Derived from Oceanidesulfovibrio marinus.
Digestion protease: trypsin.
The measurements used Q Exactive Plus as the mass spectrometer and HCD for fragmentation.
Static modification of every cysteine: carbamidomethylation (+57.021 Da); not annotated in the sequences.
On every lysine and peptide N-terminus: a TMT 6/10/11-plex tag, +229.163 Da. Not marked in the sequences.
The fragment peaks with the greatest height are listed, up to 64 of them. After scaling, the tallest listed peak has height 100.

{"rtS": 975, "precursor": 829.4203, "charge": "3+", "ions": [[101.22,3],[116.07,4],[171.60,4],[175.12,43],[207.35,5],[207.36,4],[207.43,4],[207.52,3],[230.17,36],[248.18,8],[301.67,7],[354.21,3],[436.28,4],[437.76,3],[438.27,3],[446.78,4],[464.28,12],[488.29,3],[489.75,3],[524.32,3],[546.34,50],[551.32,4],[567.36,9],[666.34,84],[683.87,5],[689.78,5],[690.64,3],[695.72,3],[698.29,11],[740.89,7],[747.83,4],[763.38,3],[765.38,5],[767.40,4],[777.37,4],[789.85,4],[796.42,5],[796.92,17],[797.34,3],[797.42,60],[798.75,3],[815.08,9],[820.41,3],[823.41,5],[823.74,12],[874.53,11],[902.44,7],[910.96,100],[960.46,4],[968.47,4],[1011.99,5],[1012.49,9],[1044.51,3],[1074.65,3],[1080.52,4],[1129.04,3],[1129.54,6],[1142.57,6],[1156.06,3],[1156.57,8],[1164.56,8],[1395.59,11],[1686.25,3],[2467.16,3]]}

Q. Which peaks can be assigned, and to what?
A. y1 +R at 175.12, y5 at 567.36, y10++ at 546.34, y12++ +CD at 683.87, y13++ +N at 740.89, y16++ +PNE at 910.96, y17++ +D at 968.47, y18++ +S at 1011.99, y19++ +H at 1080.52, b2 +PH at 464.28, b3 +S at 551.32, b4 +D at 666.34, b10 at 1395.59, b10++ at 698.29, b11++ +V at 747.83, b19++ at 1156.57, y3-NH3 at 354.21, y8-NH3 at 874.53, y8-NH3++ at 437.76, y9-NH3++ at 488.29, y10-NH3 at 1074.65, y16-NH3++ at 902.44, b10-NH3++ at 689.78, a2 at 436.28, p-H2O+++ at 823.41, p-NH3+++ at 823.74, whole tag at 230.17, y18++ isotope at 1012.49

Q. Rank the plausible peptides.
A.
* PHSDPNENCDVTPARPVPVR 0.99